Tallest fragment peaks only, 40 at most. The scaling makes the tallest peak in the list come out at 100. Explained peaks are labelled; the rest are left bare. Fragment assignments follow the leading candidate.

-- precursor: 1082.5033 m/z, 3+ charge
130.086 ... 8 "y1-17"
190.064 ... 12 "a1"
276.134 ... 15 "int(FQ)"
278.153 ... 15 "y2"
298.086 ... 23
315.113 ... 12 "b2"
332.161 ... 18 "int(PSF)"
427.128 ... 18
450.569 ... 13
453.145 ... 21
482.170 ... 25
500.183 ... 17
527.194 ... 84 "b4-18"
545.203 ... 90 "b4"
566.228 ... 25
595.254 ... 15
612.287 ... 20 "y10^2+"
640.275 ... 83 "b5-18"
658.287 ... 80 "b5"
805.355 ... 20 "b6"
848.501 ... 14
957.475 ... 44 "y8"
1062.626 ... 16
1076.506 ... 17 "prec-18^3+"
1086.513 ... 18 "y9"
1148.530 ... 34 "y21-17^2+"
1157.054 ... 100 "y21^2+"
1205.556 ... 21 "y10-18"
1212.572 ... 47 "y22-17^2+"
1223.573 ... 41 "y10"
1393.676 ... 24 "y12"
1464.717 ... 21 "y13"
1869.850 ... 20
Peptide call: [Carbamidomethyl]-C[Carbamidomethyl]PETLFQPSFIGMESAGIHETTYNSIMK, probability 0.40 or something unlisted, probability 0.60
Measured neutral mass: 3244.488 Da

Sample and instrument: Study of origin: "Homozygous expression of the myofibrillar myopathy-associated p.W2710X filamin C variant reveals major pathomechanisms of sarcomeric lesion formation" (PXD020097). Origin (species): Mus musculus. Conditions of this sample: material: soleus muscle fiber sarcoplasm, laser-microdissected; extract: tryptic digest. Peptides were produced with trypsin as the protease. MS/MS acquired on Q Exactive.